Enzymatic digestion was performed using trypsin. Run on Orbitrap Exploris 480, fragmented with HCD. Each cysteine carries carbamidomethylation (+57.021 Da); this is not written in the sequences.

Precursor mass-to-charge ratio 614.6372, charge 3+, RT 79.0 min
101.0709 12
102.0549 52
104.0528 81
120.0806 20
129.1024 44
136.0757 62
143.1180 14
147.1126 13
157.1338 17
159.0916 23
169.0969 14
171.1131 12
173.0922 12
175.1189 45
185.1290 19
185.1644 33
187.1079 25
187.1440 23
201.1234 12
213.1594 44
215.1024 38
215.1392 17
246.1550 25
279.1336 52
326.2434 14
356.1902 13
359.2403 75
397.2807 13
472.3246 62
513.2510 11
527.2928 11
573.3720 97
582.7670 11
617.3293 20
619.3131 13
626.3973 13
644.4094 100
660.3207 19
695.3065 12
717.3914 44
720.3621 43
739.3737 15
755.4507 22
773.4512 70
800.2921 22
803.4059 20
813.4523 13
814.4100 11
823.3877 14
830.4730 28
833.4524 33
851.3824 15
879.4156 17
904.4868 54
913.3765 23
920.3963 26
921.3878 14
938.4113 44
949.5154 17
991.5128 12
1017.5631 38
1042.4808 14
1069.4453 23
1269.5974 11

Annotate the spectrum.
{"y1": 175.12, "y2": 246.16, "y3": 359.24, "y4": 472.32, "y5": 573.37, "y6": 644.41, "y7": 773.45, "y8": 904.49, "y14 2+": 814.41, "b2": 215.10, "b7": 851.38, "b8": 938.41, "b9": 1069.45, "y6-H2O": 626.40, "b8-H2O": 920.40, "b8-NH3": 921.39, "a2": 187.11, "a7": 823.39, "int AT": 173.09, "int TI-CO": 187.14, "int TI": 215.14, "Imm-E": 102.05, "Imm-M": 104.05, "Imm-Y": 136.08}

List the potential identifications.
{"VDTEKDYSMEATILAR": "99%"}
Probably mixed in: LAEEHDLAYWNADAVK, 3+, precursor 615.63. Ions: y1 147.11, b2 185.13, y6 617.33, y7 803.41, b8 879.42, b9 1042.48